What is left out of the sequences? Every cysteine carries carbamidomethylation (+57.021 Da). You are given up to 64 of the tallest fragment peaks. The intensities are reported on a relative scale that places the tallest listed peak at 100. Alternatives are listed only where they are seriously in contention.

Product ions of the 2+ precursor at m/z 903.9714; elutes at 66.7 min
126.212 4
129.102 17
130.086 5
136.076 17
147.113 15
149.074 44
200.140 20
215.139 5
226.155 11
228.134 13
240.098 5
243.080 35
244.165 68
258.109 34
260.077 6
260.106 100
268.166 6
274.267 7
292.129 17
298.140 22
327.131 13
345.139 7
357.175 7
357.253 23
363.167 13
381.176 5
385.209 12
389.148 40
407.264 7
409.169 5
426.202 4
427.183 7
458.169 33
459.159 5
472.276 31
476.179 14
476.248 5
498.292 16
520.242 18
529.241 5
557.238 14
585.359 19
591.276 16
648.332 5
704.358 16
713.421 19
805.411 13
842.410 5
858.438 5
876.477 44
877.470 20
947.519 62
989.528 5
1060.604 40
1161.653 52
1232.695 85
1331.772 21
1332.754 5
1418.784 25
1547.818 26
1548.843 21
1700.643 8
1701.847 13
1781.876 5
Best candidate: MQESVATLAYQIDLPK (confident, 99%)
PTMs: none; Backbone bonds with an ion: 14 of 15; Species: Drosophila melanogaster; Observed mass: 1805.928 Da; Order not fixed by the main ion series: M1-Q2
Interpreted peaks: {"129.102": "y1-H2O", "130.086": "y1-NH3", "136.076": "immonium Y", "147.113": "y1", "215.139": "internal TL", "226.155": "y2-H2O", "240.098": "internal QE-H2O", "243.080": "b2-NH3", "244.165": "y2", "258.109": "internal QE", "260.106": "b2", "292.129": "internal YQ", "327.131": "internal QES-H2O", "345.139": "internal QES", "357.175": "internal QID", "357.253": "y3", "363.167": "internal AYQ", "389.148": "b3", "458.169": "b4-H2O", "459.159": "b4-NH3", "472.276": "y4", "476.179": "b4", "476.248": "internal LAYQ", "520.242": "internal YQID", "557.238": "b5-H2O", "585.359": "y5", "713.421": "y6", "842.410": "b8-H2O", "876.477": "y7", "947.519": "y8", "1060.604": "y9", "1161.653": "y10", "1232.695": "y11", "1331.772": "y12", "1418.784": "y13", "1547.818": "y14"}

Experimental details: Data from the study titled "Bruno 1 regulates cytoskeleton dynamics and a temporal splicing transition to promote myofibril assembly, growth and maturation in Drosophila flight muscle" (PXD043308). Organism: Drosophila melanogaster. The sample: material: flight muscle. Proteolysis was carried out with trypsin. Instrument = Q Exactive HF; fragmentation = HCD.